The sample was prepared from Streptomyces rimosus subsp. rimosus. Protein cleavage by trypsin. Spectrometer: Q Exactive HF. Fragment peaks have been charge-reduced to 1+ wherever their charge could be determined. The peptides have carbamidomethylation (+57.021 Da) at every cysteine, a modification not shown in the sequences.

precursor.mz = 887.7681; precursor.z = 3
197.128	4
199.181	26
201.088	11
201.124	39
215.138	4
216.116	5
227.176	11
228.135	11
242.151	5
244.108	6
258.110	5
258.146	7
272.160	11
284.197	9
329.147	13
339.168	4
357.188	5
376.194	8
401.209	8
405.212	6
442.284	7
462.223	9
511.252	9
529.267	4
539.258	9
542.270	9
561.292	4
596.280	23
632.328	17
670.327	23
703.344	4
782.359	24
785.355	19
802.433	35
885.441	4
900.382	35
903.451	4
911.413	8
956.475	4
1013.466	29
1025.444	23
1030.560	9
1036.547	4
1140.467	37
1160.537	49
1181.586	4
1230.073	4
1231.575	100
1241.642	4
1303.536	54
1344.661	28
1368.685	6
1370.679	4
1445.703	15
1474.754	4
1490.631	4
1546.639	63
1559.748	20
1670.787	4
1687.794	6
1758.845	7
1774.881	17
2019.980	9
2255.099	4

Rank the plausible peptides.
TVAEQLNFAQNTIAFIDDQHTER
Conf.: very high, 99%

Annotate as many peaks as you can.
int(TI-18): 197.13
int(AE): 201.09
b2: 201.12
int(TI): 215.14
int(LN): 228.14
int(QL): 242.15
int(EQ): 258.11
b3: 272.16
int(AEQ): 329.15
b4: 401.21
y3: 405.21
b5-18: 511.25
b5: 529.27
y4: 542.27
y5: 670.33
y6: 785.36
b8-18: 885.44
y7: 900.38
b8: 903.45
b9-18: 956.48
y8: 1013.47
y9: 1160.54
y10: 1231.58
y11: 1344.66
y12: 1445.70
y13: 1559.75
y14-17: 1670.79
y14: 1687.79
y15: 1758.85

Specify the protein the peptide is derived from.
Methoxymalonate biosynthesis protein (SRIMR7_12715, A0ABY3YZ74), residues 105 to 127.

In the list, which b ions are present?
b2, b3, b4, b5 and b8.

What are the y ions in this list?
y3, y4, y5, y6, y7, y8, y9, y10, y11, y12, y13, y14 and y15.